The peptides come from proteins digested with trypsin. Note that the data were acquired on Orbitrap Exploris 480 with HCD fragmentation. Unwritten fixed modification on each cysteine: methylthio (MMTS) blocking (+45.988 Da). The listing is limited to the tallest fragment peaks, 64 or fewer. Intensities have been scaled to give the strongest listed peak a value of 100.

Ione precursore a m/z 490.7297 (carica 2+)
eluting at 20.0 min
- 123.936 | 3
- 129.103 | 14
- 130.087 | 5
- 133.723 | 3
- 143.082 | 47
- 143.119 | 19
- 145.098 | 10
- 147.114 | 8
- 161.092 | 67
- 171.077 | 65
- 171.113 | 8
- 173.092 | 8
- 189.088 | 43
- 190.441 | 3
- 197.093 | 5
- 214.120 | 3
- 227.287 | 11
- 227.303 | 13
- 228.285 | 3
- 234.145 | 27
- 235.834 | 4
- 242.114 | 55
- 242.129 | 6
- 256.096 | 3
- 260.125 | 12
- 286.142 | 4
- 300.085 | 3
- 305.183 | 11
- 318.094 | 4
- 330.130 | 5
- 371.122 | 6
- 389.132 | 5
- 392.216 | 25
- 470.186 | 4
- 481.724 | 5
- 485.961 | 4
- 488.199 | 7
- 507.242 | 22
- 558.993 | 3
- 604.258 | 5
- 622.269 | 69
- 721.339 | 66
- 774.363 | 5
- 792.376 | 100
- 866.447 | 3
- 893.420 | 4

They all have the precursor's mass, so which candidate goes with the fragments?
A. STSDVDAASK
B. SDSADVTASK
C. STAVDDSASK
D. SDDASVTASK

Answer: C

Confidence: confident
Peaks accounted for: y8 792.38, y6 622.27, a2 161.09, y7 721.34, b2-H2O 171.08, b3-H2O 242.11, b2 189.09, y2 234.15, y4 392.22, y5 507.24, AV-CO internal 143.12, y1-H2O 129.10, b3 260.13, y3 305.18, TA-CO internal 145.10, AV internal 171.11, TA internal 173.09, y1 147.11, y1-NH3 130.09, y6-H2O 604.26, y8-H2O 774.36, VDD internal 330.13, precursor-H2O^2+ 481.72, DDSA internal 389.13, AVD internal 286.14, DDS internal 318.09, y9 893.42, DDS-H2O internal 300.09